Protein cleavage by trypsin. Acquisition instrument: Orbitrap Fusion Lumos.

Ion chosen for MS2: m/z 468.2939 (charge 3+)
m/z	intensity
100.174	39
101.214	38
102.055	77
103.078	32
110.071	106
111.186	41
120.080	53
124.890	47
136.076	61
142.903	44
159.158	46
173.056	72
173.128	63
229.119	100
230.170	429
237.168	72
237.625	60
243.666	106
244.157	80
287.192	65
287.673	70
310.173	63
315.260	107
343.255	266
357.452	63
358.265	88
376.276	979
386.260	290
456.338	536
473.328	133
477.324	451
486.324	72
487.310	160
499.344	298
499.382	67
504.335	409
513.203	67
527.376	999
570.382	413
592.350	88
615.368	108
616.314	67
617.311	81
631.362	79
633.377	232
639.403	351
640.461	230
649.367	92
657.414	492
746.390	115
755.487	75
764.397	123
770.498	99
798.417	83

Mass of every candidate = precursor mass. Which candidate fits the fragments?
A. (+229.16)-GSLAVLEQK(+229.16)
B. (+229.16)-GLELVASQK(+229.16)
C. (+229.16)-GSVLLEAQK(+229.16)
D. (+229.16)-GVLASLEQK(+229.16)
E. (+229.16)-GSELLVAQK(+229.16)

D, namely (+229.16)-GVLASLEQK(+229.16). How many b and y ions match? 7 for A, 3 for B, 3 for C, 9 for D and 3 for E.

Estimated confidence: 0.99
Explained peaks: 102.055 imm. E, 230.170 whole tag, 244.157 y_2-NH3²⁺, 287.192 b_1, 358.265 a_2, 376.276 y_1, 386.260 b_2, 486.324 y_2-H2O, 487.310 y_2-NH3, 499.344 b_3, 504.335 y_2, 570.382 b_4, 615.368 y_3-H2O, 633.377 y_3, 639.403 b_5-H2O, 657.414 b_5, 770.498 b_6